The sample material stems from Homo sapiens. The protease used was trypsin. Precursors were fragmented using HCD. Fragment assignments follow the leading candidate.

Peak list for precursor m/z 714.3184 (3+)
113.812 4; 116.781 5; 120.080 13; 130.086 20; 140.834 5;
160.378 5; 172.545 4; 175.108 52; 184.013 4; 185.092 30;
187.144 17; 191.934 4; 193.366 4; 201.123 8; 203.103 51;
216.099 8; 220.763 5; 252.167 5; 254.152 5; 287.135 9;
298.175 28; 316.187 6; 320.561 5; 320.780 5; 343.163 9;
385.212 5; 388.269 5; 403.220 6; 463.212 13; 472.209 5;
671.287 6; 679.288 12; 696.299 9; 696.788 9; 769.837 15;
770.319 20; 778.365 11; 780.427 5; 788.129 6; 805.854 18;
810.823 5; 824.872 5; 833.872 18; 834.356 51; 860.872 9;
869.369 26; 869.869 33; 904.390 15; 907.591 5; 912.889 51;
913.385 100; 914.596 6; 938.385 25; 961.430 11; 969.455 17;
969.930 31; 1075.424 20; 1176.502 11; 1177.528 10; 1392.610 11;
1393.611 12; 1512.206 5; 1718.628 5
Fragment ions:
120.080  immonium F
175.108  a2
185.092  b2-H2O
201.123  int. IS
203.103  b2
216.099  int. SAG
287.135  int. SAGA
298.175  b3-H2O
316.187  b3
385.212  b4-H2O
403.220  b4
463.212  y3
679.288  y5
696.788  y11^2+
770.319  y12^2+
778.365  y6
834.356  y14^2+
860.872  y15-H2O^2+
869.869  y15^2+
904.390  y16-H2O^2+
913.385  y16^2+
938.385  y7
961.430  y17-NH3^2+
969.930  y17^2+
1075.424  y8
1176.502  y9
Peptide matches:
1) TTISAGAFSQ[Deamidated]THC[Carbamidomethyl]VTDC[Carbamidomethyl]QR - very strong, 99%
Modifications: deamidation on Q10, carbamidomethylation on C13 and carbamidomethylation on C17 | Mass error: +0.9 ppm | Matched intensity: 62% | Bonds covered: 12 of 18 | Neutral mass: 2139.933 Da | Order not shown by the fragments: G6-A7, S9-Q10, T15-D16, C17-R19